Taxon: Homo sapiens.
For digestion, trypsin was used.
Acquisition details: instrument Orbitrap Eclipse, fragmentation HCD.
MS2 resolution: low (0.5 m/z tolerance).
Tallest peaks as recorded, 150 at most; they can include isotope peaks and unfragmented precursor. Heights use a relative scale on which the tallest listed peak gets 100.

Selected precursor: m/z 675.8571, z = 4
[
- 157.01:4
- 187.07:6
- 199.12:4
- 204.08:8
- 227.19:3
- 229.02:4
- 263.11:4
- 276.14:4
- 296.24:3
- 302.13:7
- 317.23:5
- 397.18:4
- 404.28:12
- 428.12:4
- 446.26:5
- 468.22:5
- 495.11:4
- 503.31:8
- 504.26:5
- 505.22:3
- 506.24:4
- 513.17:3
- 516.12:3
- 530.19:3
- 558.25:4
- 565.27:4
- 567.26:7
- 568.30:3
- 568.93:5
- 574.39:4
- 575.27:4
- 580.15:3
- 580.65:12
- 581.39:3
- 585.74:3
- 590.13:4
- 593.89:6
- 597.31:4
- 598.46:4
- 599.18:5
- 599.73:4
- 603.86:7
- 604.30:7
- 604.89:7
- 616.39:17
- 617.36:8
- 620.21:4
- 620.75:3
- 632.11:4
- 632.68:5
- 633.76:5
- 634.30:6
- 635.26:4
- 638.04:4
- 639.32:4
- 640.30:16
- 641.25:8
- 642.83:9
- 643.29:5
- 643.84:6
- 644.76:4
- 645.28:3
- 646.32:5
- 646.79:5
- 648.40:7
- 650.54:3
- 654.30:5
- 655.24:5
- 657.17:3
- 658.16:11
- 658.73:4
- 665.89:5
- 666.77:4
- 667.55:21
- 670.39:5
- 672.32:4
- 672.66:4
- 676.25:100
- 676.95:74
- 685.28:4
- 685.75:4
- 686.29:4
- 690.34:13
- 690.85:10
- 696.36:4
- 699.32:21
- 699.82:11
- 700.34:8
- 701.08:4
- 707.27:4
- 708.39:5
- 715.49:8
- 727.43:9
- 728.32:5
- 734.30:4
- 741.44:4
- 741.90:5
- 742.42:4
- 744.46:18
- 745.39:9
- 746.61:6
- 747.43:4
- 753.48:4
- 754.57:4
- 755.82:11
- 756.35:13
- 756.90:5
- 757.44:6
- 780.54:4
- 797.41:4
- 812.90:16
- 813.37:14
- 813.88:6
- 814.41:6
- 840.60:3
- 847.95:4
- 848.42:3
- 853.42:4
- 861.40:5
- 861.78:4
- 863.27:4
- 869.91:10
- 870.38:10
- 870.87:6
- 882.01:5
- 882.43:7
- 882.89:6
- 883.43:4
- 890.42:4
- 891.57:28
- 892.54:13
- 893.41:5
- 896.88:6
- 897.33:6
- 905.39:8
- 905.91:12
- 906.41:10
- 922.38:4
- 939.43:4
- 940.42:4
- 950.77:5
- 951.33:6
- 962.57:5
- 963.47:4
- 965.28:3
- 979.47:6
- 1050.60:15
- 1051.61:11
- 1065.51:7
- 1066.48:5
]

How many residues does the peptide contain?
The peptide has 26 residues.

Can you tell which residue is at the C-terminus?
Lysine, symbol K.

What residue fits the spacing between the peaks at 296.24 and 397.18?
The peaks are 100.94 apart, matching threonine (T) with residue mass 101.05.

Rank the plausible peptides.
1. GTHTAVSSNDRASLINNAFQLVSIGK, probability 99%

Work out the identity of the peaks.
204.08,y2
317.23,y3
404.28,y4
503.31,y5
616.39,y6
744.46,y7
891.57,y8
962.57,y9
296.24,b3
397.18,b4
468.22,b5
567.26,b6
654.30,b7
741.44,b8
642.83,b13++
699.32,b14++
756.35,b15++
812.90,b16++
869.91,b17++
580.65,b17+++
905.91,b18++
568.30,b6 isotope
617.36,y6 isotope
745.39,y7 isotope
892.54,y8 isotope
963.47,y9 isotope

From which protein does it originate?
Endoplasmic reticulum aminopeptidase 1 (ERAP1, Q9NZ08), residues 626 to 651.

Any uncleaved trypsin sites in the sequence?
1 in total, after R11.

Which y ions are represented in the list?
y2, y3, y4, y5, y6, y7, y8 and y9.

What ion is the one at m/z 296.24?
Peak m/z 296.24 -> b3: the first 3 residues (GTH), charge 1+.